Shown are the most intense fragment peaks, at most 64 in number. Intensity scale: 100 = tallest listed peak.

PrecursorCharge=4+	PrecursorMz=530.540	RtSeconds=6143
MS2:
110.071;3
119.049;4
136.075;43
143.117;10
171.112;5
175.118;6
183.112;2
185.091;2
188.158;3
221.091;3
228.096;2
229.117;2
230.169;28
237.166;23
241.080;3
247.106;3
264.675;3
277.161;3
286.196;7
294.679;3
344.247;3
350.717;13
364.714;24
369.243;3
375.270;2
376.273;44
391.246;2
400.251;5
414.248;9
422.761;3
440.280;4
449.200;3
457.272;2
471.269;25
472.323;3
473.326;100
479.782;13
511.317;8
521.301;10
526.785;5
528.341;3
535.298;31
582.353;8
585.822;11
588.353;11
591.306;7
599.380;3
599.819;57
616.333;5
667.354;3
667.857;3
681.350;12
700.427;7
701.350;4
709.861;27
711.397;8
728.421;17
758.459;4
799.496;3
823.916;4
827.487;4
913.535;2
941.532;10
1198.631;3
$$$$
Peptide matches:
1) [+229.1629]-RAAAEVNQEYGLDPK[+229.1629], probability 0.99
Molecular formula: C87[13C]8H153N23[15N]2O29 | Calculated mass: 2118.1475 Da | Backbone bonds with an ion: 12 of 14 | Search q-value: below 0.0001 | Measured neutral mass: 2118.131 Da | Residues the ladder does not order: R1-A3
Labelled peaks: y1 at 376.273 | y2 at 473.326 | y2^2 at 237.166 | y3 at 588.353 | y3^2 at 294.679 | y5 at 758.459 | b3 at 528.341 | b3^2 at 264.675 | b4 at 599.380 | b5 at 728.421 | b5^2 at 364.714 | b6 at 827.487 | b6^2 at 414.248 | b7 at 941.532 | b7^2 at 471.269 | b8^2 at 535.298 | b9 at 1198.631 | b9^2 at 599.819 | b10^2 at 681.350 | b11^2 at 709.861 | b13^2 at 823.916 | b2-17 at 440.280 | b3-17 at 511.317 | b4-17 at 582.353 | b5-17 at 711.397 | b8-17^2 at 526.785 | b9-17^2 at 591.306 | b11-17^2 at 701.350 | a5 at 700.427 | a6 at 799.496 | a7 at 913.535 | internal GL-28 at 143.117 | internal GL at 171.112 | internal YG at 221.091 | internal EV at 229.117 | internal YGLD at 449.200 | Y immonium at 136.075 | tag ion at 230.169

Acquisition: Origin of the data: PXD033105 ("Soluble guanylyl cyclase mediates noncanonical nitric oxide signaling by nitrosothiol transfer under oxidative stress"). The study covers Mus musculus and Rattus norvegicus. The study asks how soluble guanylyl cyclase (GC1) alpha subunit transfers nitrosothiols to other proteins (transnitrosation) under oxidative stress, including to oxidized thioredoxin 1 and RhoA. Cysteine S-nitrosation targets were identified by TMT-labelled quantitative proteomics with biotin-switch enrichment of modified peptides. Digestion enzyme: trypsin. Instrument of acquisition: Q Exactive HF.